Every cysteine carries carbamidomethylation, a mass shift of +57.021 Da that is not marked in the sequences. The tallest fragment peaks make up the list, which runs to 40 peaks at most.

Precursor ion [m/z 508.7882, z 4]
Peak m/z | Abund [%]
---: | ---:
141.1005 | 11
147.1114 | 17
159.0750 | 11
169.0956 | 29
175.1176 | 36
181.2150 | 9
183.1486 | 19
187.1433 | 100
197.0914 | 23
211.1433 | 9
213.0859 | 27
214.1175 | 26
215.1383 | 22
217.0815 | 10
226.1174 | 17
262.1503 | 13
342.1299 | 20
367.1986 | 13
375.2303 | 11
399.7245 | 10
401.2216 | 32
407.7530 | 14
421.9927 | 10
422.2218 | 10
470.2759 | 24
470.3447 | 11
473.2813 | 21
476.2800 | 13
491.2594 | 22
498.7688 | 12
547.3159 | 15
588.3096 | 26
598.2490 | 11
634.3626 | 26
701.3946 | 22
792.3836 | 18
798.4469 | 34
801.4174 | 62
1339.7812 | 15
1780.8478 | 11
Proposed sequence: KPDAKPQPPFKPIDALNR
Certainty: highly likely
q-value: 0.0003
Protein: Uncharacterized protein (NITMOv2_0736, A0A0K2G984)
Protein's organism: Nitrospira moscoviensis
Precursor neutral mass: 2031.124 Da
Stretches of unproven order: K1-Q7, P8-K11, A15-N17
Fragment assignments: 175.1176 = y1, 798.4469 = y7, 634.3626 = y11++, 588.3096 = y5, 470.2759 = internal PPFK, 701.3946 = y6, 473.2813 = y4, 262.1503 = b5-NH3++, 399.7245 = y7++

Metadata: The sample is from Nitrospira moscoviensis. Digestion enzyme: trypsin. Recorded on Q Exactive.